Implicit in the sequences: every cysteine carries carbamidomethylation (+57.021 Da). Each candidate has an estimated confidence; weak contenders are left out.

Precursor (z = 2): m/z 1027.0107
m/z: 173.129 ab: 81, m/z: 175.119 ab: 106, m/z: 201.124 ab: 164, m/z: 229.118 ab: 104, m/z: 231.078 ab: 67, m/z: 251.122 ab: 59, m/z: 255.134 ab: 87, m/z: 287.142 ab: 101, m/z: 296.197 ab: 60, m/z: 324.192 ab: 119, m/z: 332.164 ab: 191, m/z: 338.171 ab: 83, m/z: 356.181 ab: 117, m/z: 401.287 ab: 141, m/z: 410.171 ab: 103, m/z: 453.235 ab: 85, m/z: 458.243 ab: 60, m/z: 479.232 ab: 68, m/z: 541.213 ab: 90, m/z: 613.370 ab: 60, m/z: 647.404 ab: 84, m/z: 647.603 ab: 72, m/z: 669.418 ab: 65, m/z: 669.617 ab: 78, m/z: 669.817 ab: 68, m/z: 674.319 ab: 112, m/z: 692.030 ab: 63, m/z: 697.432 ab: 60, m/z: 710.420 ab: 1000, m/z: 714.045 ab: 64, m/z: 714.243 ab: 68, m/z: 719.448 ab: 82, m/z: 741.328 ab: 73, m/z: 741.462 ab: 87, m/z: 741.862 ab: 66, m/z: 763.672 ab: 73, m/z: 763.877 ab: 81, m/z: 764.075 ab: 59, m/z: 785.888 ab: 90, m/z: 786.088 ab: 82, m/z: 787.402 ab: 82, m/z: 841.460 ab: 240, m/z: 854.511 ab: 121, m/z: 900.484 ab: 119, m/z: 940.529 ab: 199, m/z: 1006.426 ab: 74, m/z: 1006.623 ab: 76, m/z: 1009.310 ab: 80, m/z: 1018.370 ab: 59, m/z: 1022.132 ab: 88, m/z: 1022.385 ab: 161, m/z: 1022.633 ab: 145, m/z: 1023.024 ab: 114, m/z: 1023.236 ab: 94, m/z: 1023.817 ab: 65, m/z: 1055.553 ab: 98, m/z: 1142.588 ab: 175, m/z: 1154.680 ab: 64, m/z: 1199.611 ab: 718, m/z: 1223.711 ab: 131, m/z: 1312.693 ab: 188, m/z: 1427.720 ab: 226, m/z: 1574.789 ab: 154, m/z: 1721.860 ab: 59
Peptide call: SLMFFDIGSDVMPPDLIR (99%)
Error: +0.4 ppm
Intensity explained: 54%
Bonds covered: 14 of 17
Observed mass: 2052.007 Da
Residues the ladder does not order: S1-L2, P14-D15
Annotation: 175.119 -> y1, 401.287 -> y3, 613.370 -> y5, 710.420 -> y6, 841.460 -> y7, 940.529 -> y8, 1055.553 -> y9, 1142.588 -> y10, 1199.611 -> y11, 1312.693 -> y12, 1427.720 -> y13, 1574.789 -> y14, 1721.860 -> y15, 201.124 -> b2, 332.164 -> b3, 479.232 -> b4, 741.328 -> b6, 173.129 -> a2, 229.118 -> internal DI, 410.171 -> internal FFD, 541.213 -> internal MFFD

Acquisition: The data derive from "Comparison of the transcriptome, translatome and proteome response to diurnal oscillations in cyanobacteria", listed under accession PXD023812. The sample material stems from Synechocystis sp. PCC 6803 substr. GT-I. Conditions of this sample: strain: PCC 6803 substrain GT-I; material: cells; medium: BG-11; setting: turbidostat photobioreactor, artificial day-night light regime, 7% CO2. The proteins underwent trypsin digestion. The peptide ions were fragmented by HCD; the mass spectrometer was Q Exactive HF.